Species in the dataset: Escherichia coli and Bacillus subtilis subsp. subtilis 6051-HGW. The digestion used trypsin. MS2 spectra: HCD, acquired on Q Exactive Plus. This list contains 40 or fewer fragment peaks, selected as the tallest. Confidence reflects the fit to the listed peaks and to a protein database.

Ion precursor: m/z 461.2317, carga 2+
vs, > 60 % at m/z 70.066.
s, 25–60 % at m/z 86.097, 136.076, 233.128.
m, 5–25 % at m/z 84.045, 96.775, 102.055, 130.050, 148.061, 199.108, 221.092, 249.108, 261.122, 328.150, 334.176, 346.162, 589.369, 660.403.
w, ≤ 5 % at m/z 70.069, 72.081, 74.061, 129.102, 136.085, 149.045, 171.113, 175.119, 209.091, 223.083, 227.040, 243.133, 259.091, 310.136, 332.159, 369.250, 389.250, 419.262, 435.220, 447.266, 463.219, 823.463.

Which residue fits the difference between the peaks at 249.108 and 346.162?
A residue mass of 97.053, that of proline (P), matches the observed gap of 97.054.

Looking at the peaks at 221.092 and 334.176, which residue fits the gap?
Delta = 113.084; match: leucine or isoleucine (L/I) (residue mass 113.084).

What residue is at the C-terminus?
The residue is glutamate (E).

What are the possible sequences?
YGLIEPTE [confident, 99%]

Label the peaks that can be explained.
imm(P) (70.066) | imm(Y) (136.076) | imm(L/I) (86.097) | y1 (148.061) | y3 (346.162) | y2 (249.108) | b2 (221.092) | b3 (334.176) | y1-H2O (130.050) | internal PT (199.108) | imm(E-H2O) (84.045) | y3-H2O (328.150) | imm(E) (102.055) | internal GL (171.113) | internal IE (243.133) | imm(T) (74.061)

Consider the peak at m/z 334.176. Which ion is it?
The identity of the m/z 334.176 peak is b3: the first 3 residues (YGL), charge 1+.

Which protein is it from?
Ribosome hibernation promotion factor (yvyD, P28368, Bacillus subtilis), residues 182 to 189.

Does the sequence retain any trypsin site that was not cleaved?
No, none.

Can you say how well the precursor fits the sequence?
theoretical_mz=461.2318; error=-0.3 ppm.